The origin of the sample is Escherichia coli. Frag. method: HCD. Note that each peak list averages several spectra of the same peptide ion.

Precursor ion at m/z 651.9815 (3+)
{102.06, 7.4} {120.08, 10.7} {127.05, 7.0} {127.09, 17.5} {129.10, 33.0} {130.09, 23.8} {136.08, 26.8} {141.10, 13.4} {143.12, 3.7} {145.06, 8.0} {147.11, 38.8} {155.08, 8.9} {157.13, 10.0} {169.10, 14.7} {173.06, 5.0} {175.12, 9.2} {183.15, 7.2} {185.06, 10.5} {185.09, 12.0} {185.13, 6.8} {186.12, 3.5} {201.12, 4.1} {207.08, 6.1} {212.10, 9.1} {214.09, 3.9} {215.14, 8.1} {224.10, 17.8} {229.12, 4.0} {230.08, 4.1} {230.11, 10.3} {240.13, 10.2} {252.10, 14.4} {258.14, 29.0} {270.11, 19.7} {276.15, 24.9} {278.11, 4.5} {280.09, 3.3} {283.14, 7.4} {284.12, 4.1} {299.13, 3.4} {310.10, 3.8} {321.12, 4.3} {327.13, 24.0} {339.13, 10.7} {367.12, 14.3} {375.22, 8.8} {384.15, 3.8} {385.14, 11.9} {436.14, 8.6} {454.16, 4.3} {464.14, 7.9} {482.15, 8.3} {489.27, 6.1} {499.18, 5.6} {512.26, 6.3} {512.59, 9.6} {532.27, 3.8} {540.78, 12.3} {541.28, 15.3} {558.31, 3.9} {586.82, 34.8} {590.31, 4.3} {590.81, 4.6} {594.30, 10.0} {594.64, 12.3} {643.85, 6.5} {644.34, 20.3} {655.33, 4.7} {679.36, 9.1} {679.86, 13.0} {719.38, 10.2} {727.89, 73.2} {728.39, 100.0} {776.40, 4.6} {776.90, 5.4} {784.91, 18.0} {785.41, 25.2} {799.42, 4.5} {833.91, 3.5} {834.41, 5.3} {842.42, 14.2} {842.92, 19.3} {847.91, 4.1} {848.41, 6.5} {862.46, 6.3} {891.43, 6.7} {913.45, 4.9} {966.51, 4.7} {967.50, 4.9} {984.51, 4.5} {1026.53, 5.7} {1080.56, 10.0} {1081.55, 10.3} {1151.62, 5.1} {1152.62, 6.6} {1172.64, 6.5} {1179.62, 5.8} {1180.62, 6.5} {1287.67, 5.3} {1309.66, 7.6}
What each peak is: 147.11: y1, 276.15: y2, 375.22: y3, 489.27: y4, 862.46: y7, 558.31: y9²⁺, 1172.64: y10, 586.82: y10²⁺, 1287.67: y11, 644.34: y11²⁺, 679.86: y12²⁺, 728.39: y13²⁺, 785.41: y14²⁺, 842.92: y15²⁺, 594.64: y16³⁺, 173.06: b2, 270.11: b3, 385.14: b4, 499.18: b5, 129.10: y1-H2O, 130.09: y1-NH3, 258.14: y2-H2O, 719.38: y13-H2O²⁺, 776.40: y14-H2O²⁺, 776.90: y14-NH3²⁺, 833.91: y15-H2O²⁺, 834.41: y15-NH3²⁺, 252.10: b3-H2O, 367.12: b4-H2O, 482.15: b5-NH3, 145.06: a2, 127.09: internal GP-CO, 141.10: internal PA-CO, 155.08: internal GP, 169.10: internal PA, 201.12: internal VE-CO, 212.10: internal NP, 229.12: internal VE, 230.08: internal DN, 278.11: internal YN, 283.14: internal NPA, 284.12: internal PAN[Deamidated], 327.13: internal PDN, 384.15: internal GPDN, 594.30: internal PAN[Deamidated]GPR, 102.06: imm(E), 136.08: imm(Y)
Sequences that fit:
1) DGPDNPAN[Deamidated]GPRPLYNVEK (prob. 98%)
PTMs: deamidation on N8
Chemical formula: C84H128N24O30
Intensity explained: 60%
Bond coverage: 13 of 17
Protein match: Membrane protein insertase YidC (yidC, P25714)
Residues: 118-135
Organism: Escherichia coli